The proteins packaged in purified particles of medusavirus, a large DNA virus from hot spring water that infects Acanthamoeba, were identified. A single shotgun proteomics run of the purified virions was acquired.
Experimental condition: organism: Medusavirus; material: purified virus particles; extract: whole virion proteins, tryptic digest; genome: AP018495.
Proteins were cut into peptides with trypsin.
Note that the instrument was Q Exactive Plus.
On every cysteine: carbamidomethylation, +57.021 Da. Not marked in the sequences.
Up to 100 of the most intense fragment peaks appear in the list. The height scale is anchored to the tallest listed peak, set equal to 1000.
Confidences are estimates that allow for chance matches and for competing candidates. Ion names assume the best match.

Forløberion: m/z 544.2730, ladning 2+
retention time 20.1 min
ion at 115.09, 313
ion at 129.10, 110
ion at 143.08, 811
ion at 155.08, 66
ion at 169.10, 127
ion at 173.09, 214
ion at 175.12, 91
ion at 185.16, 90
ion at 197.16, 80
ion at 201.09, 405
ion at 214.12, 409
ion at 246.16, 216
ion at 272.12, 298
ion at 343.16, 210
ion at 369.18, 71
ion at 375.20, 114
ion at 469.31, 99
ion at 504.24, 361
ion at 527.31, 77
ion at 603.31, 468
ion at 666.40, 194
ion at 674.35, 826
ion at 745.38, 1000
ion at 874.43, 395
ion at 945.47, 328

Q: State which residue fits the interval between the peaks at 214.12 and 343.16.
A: The observed gap, 129.04, agrees with the residue mass of glutamate (E), 129.04.

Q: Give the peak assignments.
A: 175.12 y1 +R | 246.16 y2 +A | 375.20 y3 +E | 504.24 y4 +E | 603.31 y5 +V | 674.35 y6 +A | 745.38 y7 +A | 874.43 y8 +E | 945.47 y9 +A | 143.08 b2 +AA | 214.12 b3 +A | 343.16 b4 +E | 115.09 a2 | 173.09 internal AE-28 | 201.09 internal AE | 272.12 internal AAE

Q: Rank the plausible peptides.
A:
1. AAAEAAVEEAR	secure

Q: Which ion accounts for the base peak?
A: Identity of m/z 745.38: y7 - the last 7 residues (AAVEEAR), charge 1+.

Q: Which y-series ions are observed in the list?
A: y1, y2, y3, y4, y5, y6, y7, y8 and y9.

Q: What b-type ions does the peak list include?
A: b2, b3 and b4.